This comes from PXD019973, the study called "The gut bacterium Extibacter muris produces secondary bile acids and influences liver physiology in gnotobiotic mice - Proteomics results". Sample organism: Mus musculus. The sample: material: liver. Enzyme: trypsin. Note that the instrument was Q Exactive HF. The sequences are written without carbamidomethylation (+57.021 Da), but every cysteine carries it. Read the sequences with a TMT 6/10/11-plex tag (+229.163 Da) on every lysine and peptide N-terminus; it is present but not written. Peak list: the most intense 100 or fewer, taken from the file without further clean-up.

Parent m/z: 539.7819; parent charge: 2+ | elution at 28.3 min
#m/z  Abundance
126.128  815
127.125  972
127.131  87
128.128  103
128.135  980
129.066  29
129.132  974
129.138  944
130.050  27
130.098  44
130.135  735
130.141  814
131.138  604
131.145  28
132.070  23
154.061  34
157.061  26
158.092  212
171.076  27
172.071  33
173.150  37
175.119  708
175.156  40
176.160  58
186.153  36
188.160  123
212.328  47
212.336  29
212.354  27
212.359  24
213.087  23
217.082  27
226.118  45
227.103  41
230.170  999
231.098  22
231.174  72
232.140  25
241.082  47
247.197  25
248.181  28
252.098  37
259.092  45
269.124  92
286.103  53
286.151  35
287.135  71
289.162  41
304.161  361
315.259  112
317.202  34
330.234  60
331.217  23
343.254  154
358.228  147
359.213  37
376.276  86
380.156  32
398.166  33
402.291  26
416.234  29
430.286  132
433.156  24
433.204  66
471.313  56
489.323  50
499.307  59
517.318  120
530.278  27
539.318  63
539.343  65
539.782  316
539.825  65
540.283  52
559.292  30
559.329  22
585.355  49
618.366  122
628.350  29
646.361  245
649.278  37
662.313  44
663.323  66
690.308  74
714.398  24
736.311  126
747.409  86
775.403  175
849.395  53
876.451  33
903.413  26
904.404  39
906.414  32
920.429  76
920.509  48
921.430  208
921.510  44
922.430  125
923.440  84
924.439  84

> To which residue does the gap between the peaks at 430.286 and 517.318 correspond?
That is a gap of 87.032, so it matches serine (S) (residue mass 87.032).

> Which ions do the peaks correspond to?
| m/z | ion |
|---|---|
| 230.170 | intact tag |
| 128.135 | tag reporter |
| 129.132 | tag reporter |
| 127.125 | tag reporter |
| 129.138 | tag reporter |
| 126.128 | tag reporter |
| 130.141 | tag reporter |
| 130.135 | tag reporter |
| 175.119 | y1 |
| 131.138 | tag reporter |
| 304.161 | y2 |
| 539.782 | parent^2+ |
| 646.361 | b4 |
| 158.092 | y1-NH3 |
| 775.403 | b5 |
| 343.254 | b1 |
| 430.286 | b2 |
| 736.311 | y6 |
| 618.366 | a4 |
| 517.318 | b3 |
| 315.259 | a1 |
| 128.128 | tag reporter |
| 127.131 | tag reporter |
| 747.409 | a5 |
| 231.174 | intact tag isotope |
| 287.135 | y2-NH3 |
| 433.204 | y3 |
| 499.307 | b3-H2O |
| 540.283 | parent^2+ isotope |
| 489.323 | a3 |
| 241.082 | internal EE-H2O |
| 259.092 | internal EE |
| 649.278 | y5 |
| 286.151 | y2-H2O |
| 628.350 | b4-H2O |
| 131.145 | tag reporter |
| 217.082 | internal SE |
| 402.291 | a2 |
| 433.156 | internal SSEE |
| 231.098 | internal EE-CO |

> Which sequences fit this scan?
#1 ISSEEER, probability 0.99

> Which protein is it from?
MICOS complex subunit Mic19 (Chchd3, Q9CRB9), residues 111 to 117.